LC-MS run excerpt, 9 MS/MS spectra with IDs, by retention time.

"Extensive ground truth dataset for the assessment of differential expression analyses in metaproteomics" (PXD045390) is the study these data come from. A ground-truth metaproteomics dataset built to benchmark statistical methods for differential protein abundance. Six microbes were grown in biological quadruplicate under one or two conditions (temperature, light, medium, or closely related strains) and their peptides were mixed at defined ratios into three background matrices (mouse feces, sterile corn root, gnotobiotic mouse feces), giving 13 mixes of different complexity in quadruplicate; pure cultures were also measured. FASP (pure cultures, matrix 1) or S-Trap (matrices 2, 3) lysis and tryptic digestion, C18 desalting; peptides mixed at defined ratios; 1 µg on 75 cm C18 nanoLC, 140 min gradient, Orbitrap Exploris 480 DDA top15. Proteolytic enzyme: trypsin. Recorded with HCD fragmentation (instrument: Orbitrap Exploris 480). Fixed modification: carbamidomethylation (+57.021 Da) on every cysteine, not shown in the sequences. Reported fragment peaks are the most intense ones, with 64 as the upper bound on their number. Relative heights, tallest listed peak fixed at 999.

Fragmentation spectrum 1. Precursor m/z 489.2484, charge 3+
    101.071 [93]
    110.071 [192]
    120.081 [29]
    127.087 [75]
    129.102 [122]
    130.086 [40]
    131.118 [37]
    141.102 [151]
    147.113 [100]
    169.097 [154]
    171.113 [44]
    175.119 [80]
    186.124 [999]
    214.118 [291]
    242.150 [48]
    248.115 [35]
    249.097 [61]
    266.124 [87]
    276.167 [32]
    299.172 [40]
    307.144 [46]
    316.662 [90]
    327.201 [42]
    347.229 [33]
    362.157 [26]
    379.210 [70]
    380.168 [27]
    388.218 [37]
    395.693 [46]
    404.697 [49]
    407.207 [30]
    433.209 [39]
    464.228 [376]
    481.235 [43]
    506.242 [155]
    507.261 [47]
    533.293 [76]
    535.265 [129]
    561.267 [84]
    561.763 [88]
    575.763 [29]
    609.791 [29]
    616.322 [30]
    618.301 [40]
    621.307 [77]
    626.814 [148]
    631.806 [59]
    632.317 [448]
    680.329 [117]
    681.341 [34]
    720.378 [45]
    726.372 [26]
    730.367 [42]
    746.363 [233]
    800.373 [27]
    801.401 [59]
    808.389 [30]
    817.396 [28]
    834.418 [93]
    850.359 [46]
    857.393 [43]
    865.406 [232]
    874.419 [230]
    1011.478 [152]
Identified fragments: 175.119 is y(1) | 276.167 is y(2) | 407.207 is y(3) | 464.228 is y(4) | 535.265 is y(5) | 632.317 is y(6) | 316.662 is y(6)^2 | 746.363 is y(7) | 874.419 is y(8) | 1011.478 is y(9) | 506.242 is y(9)^2 | 626.814 is y(11)^2 | 214.118 is b(2) | 327.201 is b(3) | 720.378 is b(6) | 834.418 is b(7) | 857.393 is y(8)-NH3 | 561.267 is y(10)-H2O^2 | 561.763 is y(10)-NH3^2 | 618.301 is y(11)-NH3^2 | 817.396 is b(7)-NH3 | 186.124 is a(2) | 141.102 is int(PA-CO) | 169.097 is int(PA) | 242.150 is int(IQ) | 266.124 is int(QH) | 379.210 is int(IQH) | 380.168 is int(HQN) | 101.071 is Q immonium | 110.071 is H immonium
Putative peptide: NVIQHQNPAGMTR
P(correct): 99%
Runners-up: none close
Modifications: none
Calculated mass: 1464.7256 Da
Neutral mass: 1464.723 Da
Probable second peptide in the scan: LGQM[Oxidation]GETVK, 2+, precursor 489.75. Ions: 147.113 is y(1) | 171.113 is b(2) | 299.172 is b(3) | 347.229 is y(3) | 533.293 is y(5) | 680.329 is y(6) | 808.389 is y(7) | 865.406 is y(8)

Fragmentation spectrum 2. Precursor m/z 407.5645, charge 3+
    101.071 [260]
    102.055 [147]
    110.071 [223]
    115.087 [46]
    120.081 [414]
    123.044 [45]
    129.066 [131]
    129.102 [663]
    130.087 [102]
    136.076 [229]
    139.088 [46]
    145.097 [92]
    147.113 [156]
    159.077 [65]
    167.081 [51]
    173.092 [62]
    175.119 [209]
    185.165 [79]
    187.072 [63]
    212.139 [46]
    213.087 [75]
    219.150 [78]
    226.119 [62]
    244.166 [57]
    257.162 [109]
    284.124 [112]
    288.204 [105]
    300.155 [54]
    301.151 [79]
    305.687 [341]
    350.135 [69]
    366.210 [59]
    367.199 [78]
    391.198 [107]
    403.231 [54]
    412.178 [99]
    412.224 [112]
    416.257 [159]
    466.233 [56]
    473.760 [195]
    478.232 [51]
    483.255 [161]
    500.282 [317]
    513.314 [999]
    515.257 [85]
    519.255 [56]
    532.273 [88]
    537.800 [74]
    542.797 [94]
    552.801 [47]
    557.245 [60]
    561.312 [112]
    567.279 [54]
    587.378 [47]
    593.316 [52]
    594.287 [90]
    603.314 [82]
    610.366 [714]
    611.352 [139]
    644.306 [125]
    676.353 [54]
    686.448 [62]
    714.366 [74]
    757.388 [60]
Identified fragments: 175.119 is y(1) | 288.204 is y(2) | 416.257 is y(4) | 513.314 is y(5) | 257.162 is y(5)^2 | 610.366 is y(6) | 305.687 is y(6)^2 | 412.224 is b(4) | 483.255 is b(5) | 466.233 is b(5)-NH3 | 594.287 is b(6)-NH3 | 226.119 is int(PGA) | 284.124 is int(APD) | 101.071 is Q immonium
Putative peptide: KAPDAQPPGALR
P(correct): 99%
Runners-up: none close
Modifications: none
Calculated mass: 1219.6673 Da
Neutral mass: 1219.672 Da

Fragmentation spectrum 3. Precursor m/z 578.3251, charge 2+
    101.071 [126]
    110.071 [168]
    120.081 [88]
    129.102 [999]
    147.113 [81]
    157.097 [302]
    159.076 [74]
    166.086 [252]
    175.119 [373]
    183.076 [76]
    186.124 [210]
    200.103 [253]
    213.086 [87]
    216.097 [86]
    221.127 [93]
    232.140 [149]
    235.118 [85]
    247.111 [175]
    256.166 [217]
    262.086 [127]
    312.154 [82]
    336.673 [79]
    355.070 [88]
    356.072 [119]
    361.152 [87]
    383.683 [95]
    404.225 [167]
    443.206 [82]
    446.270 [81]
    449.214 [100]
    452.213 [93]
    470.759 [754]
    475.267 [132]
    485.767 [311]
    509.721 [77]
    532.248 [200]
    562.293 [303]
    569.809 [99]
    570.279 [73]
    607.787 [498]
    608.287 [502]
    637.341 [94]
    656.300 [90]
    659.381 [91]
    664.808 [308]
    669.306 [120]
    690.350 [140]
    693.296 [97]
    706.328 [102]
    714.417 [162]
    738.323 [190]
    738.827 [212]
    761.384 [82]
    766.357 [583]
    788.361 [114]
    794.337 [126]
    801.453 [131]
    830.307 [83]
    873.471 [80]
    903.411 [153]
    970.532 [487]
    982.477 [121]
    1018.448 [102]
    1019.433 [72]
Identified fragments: 175.119 is y(1) | 446.270 is y(4) | 659.381 is y(6) | 873.471 is y(8) | 970.532 is y(9) | 485.767 is y(9)^2 | 186.124 is b(2) | 569.809 is parent-NH3^2
Putative peptide: GKPDVNVVATR
P(correct): 90%
Runners-up: none close
Modifications: none
Calculated mass: 1154.6408 Da
Neutral mass: 1154.636 Da
Probable second peptide in the scan: GVVM[Oxidation]NPVDHPHGGGEGR, 3+, precursor 577.61. Ions: 157.097 is b(2) | 232.140 is y(2) | 256.166 is b(3) | 532.248 is y(6) | 669.306 is y(7) | 766.357 is y(8) | 903.411 is y(9) | 1018.448 is y(10)

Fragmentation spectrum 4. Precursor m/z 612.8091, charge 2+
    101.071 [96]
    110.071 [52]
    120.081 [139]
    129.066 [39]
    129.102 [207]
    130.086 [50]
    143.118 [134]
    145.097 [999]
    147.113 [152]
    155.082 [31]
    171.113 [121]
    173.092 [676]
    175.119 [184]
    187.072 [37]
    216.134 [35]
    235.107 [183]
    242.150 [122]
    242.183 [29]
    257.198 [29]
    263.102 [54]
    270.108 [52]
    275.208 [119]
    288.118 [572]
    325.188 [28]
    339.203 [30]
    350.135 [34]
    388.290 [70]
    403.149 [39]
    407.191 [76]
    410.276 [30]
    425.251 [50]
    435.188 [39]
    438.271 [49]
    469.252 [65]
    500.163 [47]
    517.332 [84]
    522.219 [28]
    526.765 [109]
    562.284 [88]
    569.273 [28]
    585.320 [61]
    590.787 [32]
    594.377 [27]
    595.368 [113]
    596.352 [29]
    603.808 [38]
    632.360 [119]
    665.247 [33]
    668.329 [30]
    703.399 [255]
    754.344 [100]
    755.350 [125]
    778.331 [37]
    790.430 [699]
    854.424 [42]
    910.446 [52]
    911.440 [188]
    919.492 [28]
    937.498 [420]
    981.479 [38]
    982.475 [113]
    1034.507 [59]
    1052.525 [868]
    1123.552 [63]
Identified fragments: 147.113 is y(1) | 275.208 is y(2) | 388.290 is y(3) | 517.332 is y(4) | 632.360 is y(5) | 703.399 is y(6) | 790.430 is y(7) | 937.498 is y(8) | 469.252 is y(8)^2 | 1052.525 is y(9) | 526.765 is y(9)^2 | 1123.552 is y(10) | 562.284 is y(10)^2 | 173.092 is b(2) | 288.118 is b(3) | 435.188 is b(4) | 522.219 is b(5) | 129.102 is y(1)-H2O | 130.086 is y(1)-NH3 | 257.198 is y(2)-H2O | 919.492 is y(8)-H2O | 1034.507 is y(9)-H2O | 155.082 is b(2)-H2O | 270.108 is b(3)-H2O | 145.097 is a(2) | 407.191 is a(4) | 603.808 is parent-H2O^2 | 187.072 is int(AD) | 235.107 is int(FS) | 263.102 is int(DF) | 350.135 is int(DFS) | 403.149 is int(SADE) | 120.081 is F immonium
Putative peptide: TADFSADELKK
P(correct): 99%
Runners-up: none close
Modifications: none
Calculated mass: 1223.6034 Da
Neutral mass: 1223.604 Da

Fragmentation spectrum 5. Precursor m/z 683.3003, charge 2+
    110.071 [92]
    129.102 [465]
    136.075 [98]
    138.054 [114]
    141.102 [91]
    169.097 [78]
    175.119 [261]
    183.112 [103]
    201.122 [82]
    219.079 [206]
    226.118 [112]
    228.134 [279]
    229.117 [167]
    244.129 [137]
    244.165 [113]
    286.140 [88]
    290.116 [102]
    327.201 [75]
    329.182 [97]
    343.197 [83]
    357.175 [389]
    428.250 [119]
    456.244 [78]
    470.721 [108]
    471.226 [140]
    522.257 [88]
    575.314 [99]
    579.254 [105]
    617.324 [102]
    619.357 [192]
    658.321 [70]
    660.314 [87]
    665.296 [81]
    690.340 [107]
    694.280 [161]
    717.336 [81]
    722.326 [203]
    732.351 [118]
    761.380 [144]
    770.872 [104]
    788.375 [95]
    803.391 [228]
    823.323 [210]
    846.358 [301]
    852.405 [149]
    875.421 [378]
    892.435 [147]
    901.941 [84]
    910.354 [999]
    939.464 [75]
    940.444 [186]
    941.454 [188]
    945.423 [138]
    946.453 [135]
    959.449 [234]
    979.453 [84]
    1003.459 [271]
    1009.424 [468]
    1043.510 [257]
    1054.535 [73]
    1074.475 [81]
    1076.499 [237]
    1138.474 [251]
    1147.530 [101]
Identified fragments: 175.119 is y(1) | 579.254 is y(4) | 694.280 is y(5) | 823.323 is y(6) | 910.354 is y(7) | 1009.424 is y(8) | 1138.474 is y(9) | 228.134 is b(3) | 357.175 is b(4) | 456.244 is b(5) | 846.358 is y(7)-CH4SO | 945.423 is y(8)-CH4SO | 329.182 is a(4) | 428.250 is a(5) | 286.140 is int(GVE)
Putative peptide: AGVEVSEDEM[Oxidation]QR
P(correct): 99%
Runners-up: none close
Modifications: oxidation on M10
Calculated mass: 1364.5878 Da
Neutral mass: 1364.586 Da
Probable second peptide in the scan: NREIM[Oxidation]GATNPANADEGTIR, 3+, precursor 682.66. Ions: 575.314 is y(5) | 660.314 is b(5) | 690.340 is y(6) | 717.336 is b(6) | 761.380 is y(7) | 788.375 is b(7) | 875.421 is y(8) | 946.453 is y(9) | 1003.459 is b(9) | 1043.510 is y(10)

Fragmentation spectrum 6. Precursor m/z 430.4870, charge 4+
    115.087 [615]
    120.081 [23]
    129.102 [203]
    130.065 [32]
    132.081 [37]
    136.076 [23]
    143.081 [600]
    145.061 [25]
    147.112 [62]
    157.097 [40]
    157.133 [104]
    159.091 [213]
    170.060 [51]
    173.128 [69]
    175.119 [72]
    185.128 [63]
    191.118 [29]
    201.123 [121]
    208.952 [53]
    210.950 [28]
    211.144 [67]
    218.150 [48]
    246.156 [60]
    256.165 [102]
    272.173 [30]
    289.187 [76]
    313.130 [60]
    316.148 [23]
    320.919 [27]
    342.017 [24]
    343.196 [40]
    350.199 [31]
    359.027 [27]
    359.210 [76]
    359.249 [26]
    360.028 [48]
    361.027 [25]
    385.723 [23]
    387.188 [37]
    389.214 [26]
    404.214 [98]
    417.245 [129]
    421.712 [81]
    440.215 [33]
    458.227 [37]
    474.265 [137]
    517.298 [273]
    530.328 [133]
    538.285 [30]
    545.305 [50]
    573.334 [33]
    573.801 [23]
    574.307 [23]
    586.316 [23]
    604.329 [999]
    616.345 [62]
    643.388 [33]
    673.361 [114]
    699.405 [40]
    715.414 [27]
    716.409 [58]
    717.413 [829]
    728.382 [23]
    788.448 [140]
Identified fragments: 175.119 is y(1) | 246.156 is y(2) | 474.265 is y(4) | 573.334 is y(5) | 715.414 is y(7) | 157.097 is b(2) | 538.285 is b(11)^2 | 573.801 is b(12)^2 | 728.382 is b(15)-H2O^2 | 129.102 is a(2) | 574.307 is b(12)^2 13C
Putative peptide: GVLGRPGHTEAAVDLAR
P(correct): 90%
Runners-up: none close
Modifications: none
Calculated mass: 1717.9224 Da
Neutral mass: 1717.919 Da
Probable second peptide in the scan: AALSLDAAK, 2+, precursor 430.25. Ions: 143.081 is b(2) | 147.112 is y(1) | 218.150 is y(2) | 256.165 is b(3) | 289.187 is y(3) | 343.196 is b(4) | 404.214 is y(4) | 517.298 is y(5) | 604.329 is y(6) | 717.413 is y(7) | 788.448 is y(8)

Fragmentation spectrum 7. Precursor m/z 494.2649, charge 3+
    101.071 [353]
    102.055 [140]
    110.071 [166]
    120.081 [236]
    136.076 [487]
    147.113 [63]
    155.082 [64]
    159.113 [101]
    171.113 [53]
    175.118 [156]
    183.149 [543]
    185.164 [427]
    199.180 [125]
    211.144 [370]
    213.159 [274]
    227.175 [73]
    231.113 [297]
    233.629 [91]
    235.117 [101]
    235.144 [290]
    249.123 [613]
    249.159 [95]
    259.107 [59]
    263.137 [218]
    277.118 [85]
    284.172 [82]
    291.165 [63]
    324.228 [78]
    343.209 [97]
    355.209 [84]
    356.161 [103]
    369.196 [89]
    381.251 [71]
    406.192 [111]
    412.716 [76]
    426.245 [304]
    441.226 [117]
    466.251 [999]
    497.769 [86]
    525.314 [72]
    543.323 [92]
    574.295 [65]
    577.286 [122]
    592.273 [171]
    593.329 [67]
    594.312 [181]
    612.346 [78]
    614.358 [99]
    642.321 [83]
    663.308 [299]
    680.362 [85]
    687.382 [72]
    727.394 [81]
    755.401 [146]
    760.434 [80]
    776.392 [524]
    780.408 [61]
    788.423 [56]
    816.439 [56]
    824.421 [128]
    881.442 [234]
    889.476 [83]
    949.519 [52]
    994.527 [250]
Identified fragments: 147.113 is y(1) | 284.172 is y(2) | 355.209 is y(3) | 426.245 is y(4) | 525.314 is y(5) | 612.346 is y(6) | 824.421 is y(8) | 412.716 is y(8)^2 | 881.442 is y(9) | 441.226 is y(9)^2 | 994.527 is y(10) | 497.769 is y(10)^2 | 277.118 is b(2) | 259.107 is b(2)-H2O | 356.161 is b(3)-H2O | 102.055 is a(1) | 249.123 is a(2) | 324.228 is int(PIL) | 381.251 is int(PILG) | 593.329 is int(PILGPD) | 110.071 is H immonium | 120.081 is F immonium
Putative peptide: EFPILGPDSVAAHK
P(correct): 99%
Runners-up: none close
Modifications: none
Calculated mass: 1479.7722 Da
Neutral mass: 1479.773 Da
Probable second peptide in the scan: VYLPHPEILESVQPGHR, 4+, precursor 493.52. Ions: 175.118 is y(1) | 263.137 is b(2) | 369.196 is y(3) | 466.251 is y(4) | 594.312 is y(5) | 780.408 is y(7) | 949.519 is b(8)

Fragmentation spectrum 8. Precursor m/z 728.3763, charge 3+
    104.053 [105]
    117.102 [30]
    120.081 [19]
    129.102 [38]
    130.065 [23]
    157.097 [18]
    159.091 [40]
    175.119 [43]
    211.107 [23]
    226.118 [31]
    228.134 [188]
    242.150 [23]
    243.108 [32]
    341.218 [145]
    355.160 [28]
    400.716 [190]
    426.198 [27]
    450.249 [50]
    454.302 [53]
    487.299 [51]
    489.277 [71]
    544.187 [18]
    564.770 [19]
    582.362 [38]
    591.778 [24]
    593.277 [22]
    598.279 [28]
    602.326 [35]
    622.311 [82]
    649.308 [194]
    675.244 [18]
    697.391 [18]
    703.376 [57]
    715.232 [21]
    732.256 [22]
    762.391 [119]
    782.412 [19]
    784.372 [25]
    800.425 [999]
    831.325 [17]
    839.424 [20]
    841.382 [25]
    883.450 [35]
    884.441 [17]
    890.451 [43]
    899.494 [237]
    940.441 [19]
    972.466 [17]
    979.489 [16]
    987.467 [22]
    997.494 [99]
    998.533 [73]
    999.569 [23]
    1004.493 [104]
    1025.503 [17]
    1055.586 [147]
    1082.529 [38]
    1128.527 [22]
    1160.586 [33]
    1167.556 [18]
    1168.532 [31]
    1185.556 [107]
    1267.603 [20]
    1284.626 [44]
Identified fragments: 175.119 is y(1) | 487.299 is y(4) | 602.326 is y(5) | 703.376 is y(6) | 800.425 is y(7) | 400.716 is y(7)^2 | 899.494 is y(8) | 450.249 is y(8)^2 | 1055.586 is y(10) | 228.134 is b(2) | 341.218 is b(3) | 454.302 is b(4) | 582.362 is b(6) | 697.391 is b(7) | 883.450 is b(9) | 997.494 is b(10) | 1128.527 is b(11) | 1185.556 is b(12) | 1284.626 is b(13) | 782.412 is y(7)-H2O | 211.107 is b(2)-NH3 | 979.489 is b(10)-H2O | 1167.556 is b(12)-H2O | 1168.532 is b(12)-NH3 | 1267.603 is b(13)-NH3 | 129.102 is int(GV-CO) | 157.097 is int(GV) | 104.053 is M immonium
Putative peptide: VQLIGADGENMGVVPTDQALR
P(correct): 99%
Runners-up: none close
Modifications: none
Calculated mass: 2182.1052 Da
Neutral mass: 2182.107 Da
Probable second peptide in the scan: AGIPQEATAWGVNQLCGSGLR, 3+, precursor 729.03. Ions: 242.150 is b(3) | 489.277 is y(5) | 649.308 is y(6) | 762.391 is y(7) | 839.424 is b(9) | 890.451 is y(8) | 1004.493 is y(9) | 1025.503 is b(10) | 1082.529 is b(11) | 1160.586 is y(11)

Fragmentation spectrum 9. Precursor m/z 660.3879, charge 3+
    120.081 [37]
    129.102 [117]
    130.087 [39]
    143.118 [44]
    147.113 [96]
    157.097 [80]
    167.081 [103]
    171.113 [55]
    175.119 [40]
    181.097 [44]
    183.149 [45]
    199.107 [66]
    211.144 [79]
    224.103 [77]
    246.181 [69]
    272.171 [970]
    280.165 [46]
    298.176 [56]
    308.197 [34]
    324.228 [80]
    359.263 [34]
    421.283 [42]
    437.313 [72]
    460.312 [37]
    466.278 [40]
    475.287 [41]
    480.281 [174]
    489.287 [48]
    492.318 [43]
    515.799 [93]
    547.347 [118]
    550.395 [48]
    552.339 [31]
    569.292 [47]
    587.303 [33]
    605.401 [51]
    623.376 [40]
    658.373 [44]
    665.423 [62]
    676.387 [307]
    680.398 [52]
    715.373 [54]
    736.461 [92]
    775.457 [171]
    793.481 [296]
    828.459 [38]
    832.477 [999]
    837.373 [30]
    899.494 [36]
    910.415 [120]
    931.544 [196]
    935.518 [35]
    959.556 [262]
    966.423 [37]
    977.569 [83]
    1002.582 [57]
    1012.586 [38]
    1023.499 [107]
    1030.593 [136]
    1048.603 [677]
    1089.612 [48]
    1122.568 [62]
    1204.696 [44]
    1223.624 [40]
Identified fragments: 147.113 is y(1) | 246.181 is y(2) | 359.263 is y(3) | 460.312 is y(4) | 547.347 is y(5) | 676.387 is y(6) | 775.457 is y(7) | 832.477 is y(8) | 931.544 is y(9) | 466.278 is y(9)^2 | 1002.582 is y(10) | 1089.612 is y(11) | 715.373 is y(15)^2 | 828.459 is y(17)^2 | 211.144 is b(2) | 324.228 is b(3) | 437.313 is b(4) | 550.395 is b(5) | 665.423 is b(6) | 736.461 is b(7) | 793.481 is b(8) | 977.569 is b(10) | 1048.603 is b(11) | 1204.696 is b(13) | 129.102 is y(1)-H2O | 130.087 is y(1)-NH3 | 658.373 is y(6)-H2O | 959.556 is b(10)-H2O | 1030.593 is b(11)-H2O | 183.149 is a(2) | 143.118 is int(AV-CO) | 157.097 is int(VG) | 171.113 is int(AV) | 552.339 is int(PLILD) | 623.376 is int(PLILDA)
Putative peptide: IPLILDAGPSAVGVESTIVK
P(correct): 99%
Runners-up: none close
Modifications: none
Calculated mass: 1978.1350 Da
Neutral mass: 1978.142 Da